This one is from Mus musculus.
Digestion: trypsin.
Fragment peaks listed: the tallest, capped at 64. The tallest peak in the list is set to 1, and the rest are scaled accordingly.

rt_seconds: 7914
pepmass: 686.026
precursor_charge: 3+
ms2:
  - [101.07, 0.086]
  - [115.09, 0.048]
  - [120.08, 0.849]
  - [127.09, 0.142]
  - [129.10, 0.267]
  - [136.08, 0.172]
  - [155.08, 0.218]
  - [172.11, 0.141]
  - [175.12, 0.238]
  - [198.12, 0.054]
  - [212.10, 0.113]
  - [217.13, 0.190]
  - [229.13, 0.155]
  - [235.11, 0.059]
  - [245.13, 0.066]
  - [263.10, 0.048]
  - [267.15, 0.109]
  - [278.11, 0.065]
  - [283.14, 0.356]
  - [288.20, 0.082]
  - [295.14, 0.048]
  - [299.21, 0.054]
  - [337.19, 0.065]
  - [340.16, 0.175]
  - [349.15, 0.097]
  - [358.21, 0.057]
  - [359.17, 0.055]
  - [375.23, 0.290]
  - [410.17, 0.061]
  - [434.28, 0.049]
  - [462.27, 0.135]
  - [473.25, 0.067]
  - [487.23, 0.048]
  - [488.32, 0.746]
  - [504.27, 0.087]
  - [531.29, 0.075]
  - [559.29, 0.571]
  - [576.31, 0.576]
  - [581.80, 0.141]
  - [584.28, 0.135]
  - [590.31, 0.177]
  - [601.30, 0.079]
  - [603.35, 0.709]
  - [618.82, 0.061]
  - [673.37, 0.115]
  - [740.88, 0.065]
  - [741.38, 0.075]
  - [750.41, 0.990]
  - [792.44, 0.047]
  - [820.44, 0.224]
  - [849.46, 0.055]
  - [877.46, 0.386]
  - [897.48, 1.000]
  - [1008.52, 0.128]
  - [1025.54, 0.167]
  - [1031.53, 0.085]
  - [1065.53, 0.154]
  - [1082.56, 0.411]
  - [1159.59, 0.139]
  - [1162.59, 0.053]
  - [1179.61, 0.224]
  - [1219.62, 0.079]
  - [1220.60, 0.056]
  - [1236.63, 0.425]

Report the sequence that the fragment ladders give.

Charge 3+ and m/z 686.026 put the neutral mass of the precursor at 2055.056 Da.

y ladder, starting at 19.018 for water plus a proton, read from the C-terminus:
y1 175.12: +156.10 = R
y2 288.20: +113.08 = L/I
y3 375.23: +87.03 = S
y4 488.32: +113.09 = L/I
y5 603.35: +115.03 = D
y6 750.41: +147.06 = F
y7 897.48: +147.07 = F
y8 1025.54: +128.06 = Q
y9 1082.56: +57.02 = G
y10 1179.61: +97.05 = P
y11 1236.63: +57.02 = G
From the final y ion to the whole peptide (MH+): 819.43 = a gap, left open

b ions: N-terminus first, starting mass one proton (1.007):
b ion 299.21: +298.20 = a gap, left open
b ion 462.27: +163.06 = Y
b ion 576.31: +114.04 = N
b ion 673.37: +97.06 = P
b ion 820.44: +147.07 = F
b ion 877.46: +57.02 = G
b ion 1031.53: +154.07 = a gap consistent with G + P
b ion 1159.59: +128.06 = Q

Together the steps give [298.20 Da]YNPFGPGQFFDLSLR, with each open stretch written as its mass. L is written for L/I.

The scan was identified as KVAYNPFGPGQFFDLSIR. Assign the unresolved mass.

KVA weighs 298.200, for the gap of 298.20.
The whole peptide comes to 2055.058 Da, against 2055.056 measured.

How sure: secure
Fragment ions:
| m/z | ion |
|---|---|
| 101.07 | imm(Q) |
| 120.08 | imm(F) |
| 127.09 | int(GP-CO) |
| 136.08 | imm(Y) |
| 155.08 | int(GP) |
| 175.12 | y1+ |
| 212.10 | int(NP) |
| 217.13 | int(PF-CO) |
| 235.11 | int(AY) |
| 245.13 | int(PF) |
| 263.10 | int(FD) |
| 267.15 | int(FF-CO) |
| 278.11 | int(YN) |
| 283.14 | int(PGQ) |
| 288.20 | y2+ |
| 295.14 | int(FF) |
| 299.21 | b3+ |
| 337.19 | b6++ |
| 340.16 | int(GPGQ) |
| 349.15 | int(AYN) |
| 358.21 | y3-NH3+ |
| 359.17 | int(NPF) |
| 375.23 | y3+ |
| 410.17 | int(FFD) |
| 434.28 | a4+ |
| 462.27 | b4+ |
| 488.32 | y4+ |
| 504.27 | y8-H2O++ |
| 559.29 | b5-NH3+ |
| 576.31 | b5+ |
| 581.80 | y10-NH3++ |
| 584.28 | int(PFGPGQ) |
| 590.31 | y10++ |
| 603.35 | y5+ |
| 618.82 | y11++ |
| 673.37 | b6+ |
| 740.88 | y13++ |
| 741.38 | y13++ M+1 |
| 750.41 | y6+ |
| 792.44 | a7+ |
| 820.44 | b7+ |
| 849.46 | a8+ |
| 877.46 | b8+ |
| 897.48 | y7+ |
| 1008.52 | y8-NH3+ |
| 1025.54 | y8+ |
| 1031.53 | b10+ |
| 1065.53 | y9-NH3+ |
| 1082.56 | y9+ |
| 1159.59 | b11+ |
| 1162.59 | y10-NH3+ |
| 1179.61 | y10+ |
| 1219.62 | y11-NH3+ |
| 1236.63 | y11+ |